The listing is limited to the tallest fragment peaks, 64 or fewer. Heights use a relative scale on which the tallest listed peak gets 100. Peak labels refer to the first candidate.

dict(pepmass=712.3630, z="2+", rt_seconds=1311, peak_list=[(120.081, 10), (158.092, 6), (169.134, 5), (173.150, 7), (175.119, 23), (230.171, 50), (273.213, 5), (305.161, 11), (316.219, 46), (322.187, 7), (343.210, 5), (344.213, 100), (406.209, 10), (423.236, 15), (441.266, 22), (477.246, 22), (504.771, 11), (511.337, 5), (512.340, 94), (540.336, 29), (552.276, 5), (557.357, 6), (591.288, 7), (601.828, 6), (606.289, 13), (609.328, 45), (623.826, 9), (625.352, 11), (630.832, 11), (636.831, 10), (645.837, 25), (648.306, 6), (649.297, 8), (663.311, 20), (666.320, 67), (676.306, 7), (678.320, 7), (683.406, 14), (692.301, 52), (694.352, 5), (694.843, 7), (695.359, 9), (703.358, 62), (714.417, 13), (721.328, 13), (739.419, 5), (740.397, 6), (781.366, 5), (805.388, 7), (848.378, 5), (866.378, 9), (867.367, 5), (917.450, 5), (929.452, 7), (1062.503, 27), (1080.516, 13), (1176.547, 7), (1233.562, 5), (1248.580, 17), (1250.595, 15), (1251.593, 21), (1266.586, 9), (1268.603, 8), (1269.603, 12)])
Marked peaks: 120.081 = immonium F, 158.092 = y1-NH3, 175.119 = y1, 230.171 = cleaved tag, 305.161 = y2-NH3, 316.219 = a1, 322.187 = y2, 344.213 = b1, 406.209 = y3-NH3, 423.236 = y3, 441.266 = b2, 512.340 = a3, 540.336 = b3, 552.276 = y4, 648.306 = y5-H2O, 649.297 = y5-NH3, 666.320 = y5, 703.358 = parent-H2O²⁺, 740.397 = b4-H2O, 866.378 = y6-H2O, 867.367 = y6-NH3, 1062.503 = y8-H2O, 1080.516 = y8
Suggested sequence: (tmt)-NPVW(diox)NETFR (strong, 90%)
Modified residues: a TMT 6/10/11-plex tag on the N-terminus and dioxidation on W4; Calculated monoisotopic mass: 1422.7095 Da; Mass error: +1.4 ppm; Matched intensity: 57%; Bond coverage: 8 of 8; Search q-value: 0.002; Observed mass: 1422.711 Da

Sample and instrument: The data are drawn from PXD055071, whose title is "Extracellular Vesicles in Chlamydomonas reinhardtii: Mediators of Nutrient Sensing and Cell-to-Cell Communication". Sample origin: Chlamydomonas reinhardtii. Experimental condition: material: extracellular vesicles from culture medium. The protease used was trypsin. The mass spectrometer used was Orbitrap Fusion, with HCD as the fragmentation method.